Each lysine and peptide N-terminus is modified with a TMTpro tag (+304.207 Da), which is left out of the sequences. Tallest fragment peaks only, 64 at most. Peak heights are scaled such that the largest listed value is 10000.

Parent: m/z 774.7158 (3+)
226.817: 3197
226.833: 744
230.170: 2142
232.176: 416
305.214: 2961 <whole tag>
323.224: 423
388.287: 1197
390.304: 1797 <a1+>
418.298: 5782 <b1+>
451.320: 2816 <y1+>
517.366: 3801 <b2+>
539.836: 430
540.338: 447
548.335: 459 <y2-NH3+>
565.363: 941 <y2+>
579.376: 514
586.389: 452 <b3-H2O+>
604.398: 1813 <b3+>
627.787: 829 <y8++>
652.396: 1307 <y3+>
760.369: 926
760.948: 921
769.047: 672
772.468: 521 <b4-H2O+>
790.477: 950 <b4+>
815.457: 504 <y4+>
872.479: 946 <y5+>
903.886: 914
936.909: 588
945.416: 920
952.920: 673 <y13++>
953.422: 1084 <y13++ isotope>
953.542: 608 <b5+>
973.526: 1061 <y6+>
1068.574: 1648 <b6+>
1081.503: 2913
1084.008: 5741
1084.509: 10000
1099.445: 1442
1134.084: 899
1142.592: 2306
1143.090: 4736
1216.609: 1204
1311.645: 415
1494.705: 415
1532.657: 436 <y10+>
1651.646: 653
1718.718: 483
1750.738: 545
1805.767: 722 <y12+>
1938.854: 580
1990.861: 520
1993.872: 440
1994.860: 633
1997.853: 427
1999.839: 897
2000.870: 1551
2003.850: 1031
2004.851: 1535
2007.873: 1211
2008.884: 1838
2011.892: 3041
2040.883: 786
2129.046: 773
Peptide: LVSWYDNETGYSNK plus a potassium ion in place of a proton (+37.956 Da), site not determined
Confidence: 0.90
Measured neutral mass: 2321.126 Da

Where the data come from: The digest was prepared with trypsin. Spectrometer: Orbitrap Fusion Lumos.